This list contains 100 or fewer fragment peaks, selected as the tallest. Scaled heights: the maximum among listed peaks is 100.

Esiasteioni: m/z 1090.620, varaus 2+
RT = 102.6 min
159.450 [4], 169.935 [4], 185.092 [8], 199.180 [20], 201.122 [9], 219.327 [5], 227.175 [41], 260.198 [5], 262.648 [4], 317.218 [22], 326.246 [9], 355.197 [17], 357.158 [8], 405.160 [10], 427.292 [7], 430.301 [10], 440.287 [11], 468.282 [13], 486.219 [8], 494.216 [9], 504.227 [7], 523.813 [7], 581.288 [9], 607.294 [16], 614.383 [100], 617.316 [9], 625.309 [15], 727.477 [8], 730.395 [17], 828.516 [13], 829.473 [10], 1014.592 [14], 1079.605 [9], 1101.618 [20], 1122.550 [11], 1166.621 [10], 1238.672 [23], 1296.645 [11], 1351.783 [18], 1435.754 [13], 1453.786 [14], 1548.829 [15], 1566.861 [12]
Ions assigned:
260.198 y2
317.218 y3
430.301 y4
614.383 y6
727.477 y7
828.516 y8
1014.592 y9
1101.618 y10
1238.672 y11
1351.783 y12
227.175 b2
326.246 b3
427.292 b4
730.395 b7
829.473 b8
1079.605 b10
1166.621 b11
1453.786 b13
1566.861 b14
1435.754 b13-H2O
1548.829 b14-H2O
199.180 a2
185.092 internal PS
201.122 internal VT
355.197 internal PSIG
405.160 internal TSTD
468.282 internal PSIGI
Best candidate: ILVTSTDVIHSWTIPSIGIK
Estimated confidence: 0.99
Matched intensity: 77%; Backbone bonds with an ion: 14 of 19; Protein match: Cytochrome c oxidase subunit 2 (COII, A0A089VEW1); Order taken from the database: S5-D7, P15-S16, I19-K20

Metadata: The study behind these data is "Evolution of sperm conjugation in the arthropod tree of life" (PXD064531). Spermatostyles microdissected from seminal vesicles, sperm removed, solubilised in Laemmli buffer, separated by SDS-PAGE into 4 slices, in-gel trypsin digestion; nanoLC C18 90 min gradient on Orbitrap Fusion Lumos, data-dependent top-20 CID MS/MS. Conditions of this sample: organism: Cuerna striata; material: spermatostyles (pooled from several males); extract: SDS-PAGE gel slice, in-gel tryptic digest; fraction: gel slice 3. The digest was prepared with trypsin. Acquisition was done on Orbitrap Fusion Lumos.